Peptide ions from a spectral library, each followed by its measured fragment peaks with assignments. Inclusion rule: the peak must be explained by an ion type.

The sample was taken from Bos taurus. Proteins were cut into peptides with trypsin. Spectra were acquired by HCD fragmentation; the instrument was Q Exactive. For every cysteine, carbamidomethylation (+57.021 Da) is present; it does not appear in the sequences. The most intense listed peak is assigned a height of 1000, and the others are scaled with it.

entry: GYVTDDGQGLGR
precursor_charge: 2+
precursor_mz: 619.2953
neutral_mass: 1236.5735
Mz: [175.12,193.10,221.09,232.14,320.16,402.25,421.21,587.33,610.29,702.35,817.38,900.41,918.43,1017.50]
i: [154,525,543,92,112,152,75,280,68,281,448,84,1000,199]
ann: ["y1","a2","b2","y2","b3","y4","b4","y6","precursor-H2O^2","y7","y8","y9-H2O","y9","y10"]
Confidence: 0.99

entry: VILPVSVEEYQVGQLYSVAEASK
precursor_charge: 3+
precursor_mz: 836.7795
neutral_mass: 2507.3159
Mz: [147.11,169.13,185.16,186.09,197.13,213.16,234.14,284.16,285.16,292.13,299.17,305.18,310.21,326.24,423.30,434.23,505.26,512.27,522.36,539.28,550.21,604.33,641.31,691.36,708.47,854.42,966.55,967.52,1092.05,1095.57,1129.60,1152.59,1251.66,1257.67,1542.79]
i: [87,80,484,163,86,920,118,77,113,148,60,185,55,230,48,169,292,92,86,65,46,167,172,548,101,1000,208,471,46,168,77,742,257,133,56]
ann: ["y1","int(PV-CO)","a2","int(GQ)","int(PV)","b2","y2","int(PVS)","int(QVG)","int(YQ)","int(GQL)","y3","int(LPV)","b3","b4","y4","y5","int(PVSVE)","b5","y10-H2O^2","int(EEYQ)","y6","int(PVSVEE)","y7","b7","y8","b9","y9","y20^2","y10","b10","y11","y12","b11","y14"]
Confidence: 0.99

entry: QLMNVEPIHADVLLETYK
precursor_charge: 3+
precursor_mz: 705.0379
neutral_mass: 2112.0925
Mz: [147.11,201.12,214.15,224.14,229.12,242.15,246.09,310.18,356.17,373.19,411.22,470.21,540.27,569.27,594.82,653.35,697.33,699.03,699.37,699.88,700.38,755.40,755.90,764.40,766.43,813.94,865.50,870.96,871.46,907.47,936.48,980.53,1051.57,1188.64,1398.77]
i: [324,351,669,248,299,366,317,206,216,224,255,160,191,273,526,210,230,600,1000,697,779,494,661,166,183,226,200,348,455,312,524,386,515,259,344]
ann: ["y1","int(VE-CO)","a2","b2-H2O","int(VE)","b2","int(MN)","y2","b3-NH3","b3","y3","b4-NH3","y4","b5-NH3","y10^2","y5","b6-H2O","precursor-H2O^3","precursor-NH3^3","y12^2","y12^2 iso1","y13-H2O^2","y13-NH3^2","y13^2","y6","y14^2","y7","y15^2","y15^2 iso1","b8-H2O","y16^2","y8","y9","y10","y12"]
Confidence: 0.99

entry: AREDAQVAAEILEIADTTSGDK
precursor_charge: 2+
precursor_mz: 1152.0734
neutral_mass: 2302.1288
Mz: [406.19,472.22,608.29,723.32,770.38,794.35,907.43,912.46,1036.46,1041.49,1143.07,1143.55,1149.55,1267.67,1396.68,1509.79,1695.83]
i: [197,531,1000,314,252,672,525,276,301,416,626,905,349,371,309,423,449]
ann: ["y4","b4","y6","y7","b7","y8","y9","b9","y10","b10","precursor-H2O^2","precursor-NH3^2","y11","b12","b13","b14","b16"]
Confidence: 0.99